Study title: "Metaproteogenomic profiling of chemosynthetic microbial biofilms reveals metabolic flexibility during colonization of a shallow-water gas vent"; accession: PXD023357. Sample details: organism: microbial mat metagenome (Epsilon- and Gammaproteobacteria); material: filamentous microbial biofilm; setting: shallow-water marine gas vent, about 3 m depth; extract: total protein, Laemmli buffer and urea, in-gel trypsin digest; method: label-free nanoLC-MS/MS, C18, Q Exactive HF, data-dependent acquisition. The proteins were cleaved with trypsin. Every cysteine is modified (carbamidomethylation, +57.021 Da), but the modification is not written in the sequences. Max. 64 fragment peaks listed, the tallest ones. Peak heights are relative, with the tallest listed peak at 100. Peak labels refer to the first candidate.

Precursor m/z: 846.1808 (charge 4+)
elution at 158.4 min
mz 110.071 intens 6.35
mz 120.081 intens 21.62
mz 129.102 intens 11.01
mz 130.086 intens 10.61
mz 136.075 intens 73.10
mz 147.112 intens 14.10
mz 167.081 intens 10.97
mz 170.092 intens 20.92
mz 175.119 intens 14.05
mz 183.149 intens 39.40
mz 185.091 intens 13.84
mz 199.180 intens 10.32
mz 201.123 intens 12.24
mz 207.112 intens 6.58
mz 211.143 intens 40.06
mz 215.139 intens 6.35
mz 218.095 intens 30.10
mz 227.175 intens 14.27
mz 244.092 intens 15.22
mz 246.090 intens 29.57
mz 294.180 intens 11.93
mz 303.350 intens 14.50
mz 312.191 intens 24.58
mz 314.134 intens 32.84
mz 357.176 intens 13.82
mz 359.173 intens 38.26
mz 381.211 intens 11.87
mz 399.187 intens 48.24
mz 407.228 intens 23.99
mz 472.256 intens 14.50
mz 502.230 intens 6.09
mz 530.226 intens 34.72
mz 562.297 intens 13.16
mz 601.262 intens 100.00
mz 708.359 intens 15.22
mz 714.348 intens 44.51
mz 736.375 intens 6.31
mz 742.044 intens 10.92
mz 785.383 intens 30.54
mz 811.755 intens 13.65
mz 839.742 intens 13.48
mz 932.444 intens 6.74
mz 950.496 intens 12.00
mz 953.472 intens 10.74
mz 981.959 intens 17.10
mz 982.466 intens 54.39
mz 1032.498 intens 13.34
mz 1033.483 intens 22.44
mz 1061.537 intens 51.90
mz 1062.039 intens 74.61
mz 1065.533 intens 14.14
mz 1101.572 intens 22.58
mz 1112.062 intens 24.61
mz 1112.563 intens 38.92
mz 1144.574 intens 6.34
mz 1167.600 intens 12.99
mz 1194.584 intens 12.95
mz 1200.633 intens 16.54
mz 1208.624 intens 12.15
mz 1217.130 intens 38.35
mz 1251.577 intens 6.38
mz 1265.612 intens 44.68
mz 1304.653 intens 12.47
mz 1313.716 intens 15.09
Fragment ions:
* 110.071 = immonium H
* 120.081 = immonium F
* 129.102 = y1-H2O
* 130.086 = y1-NH3
* 136.075 = immonium Y
* 147.112 = y1
* 294.180 = internal PIT-H2O
* 312.191 = internal PIT
* 811.755 = y22+++
* 1061.537 = y19++
* 1062.039 = y19++ isotope
* 1101.572 = y10
* 1112.062 = y20++
* 1112.563 = y20++ isotope
* 1200.633 = y11
* 1208.624 = y22-NH3++
* 1217.130 = y22++
* 1313.716 = y12
Top hit: ANVDMAIAYPITPQSEVMHLVGDIFAQGH[Oxidation]IK
Confidence: 0.35
Also possible: none of these (confidence 0.65)
Measured neutral mass: 3380.694 Da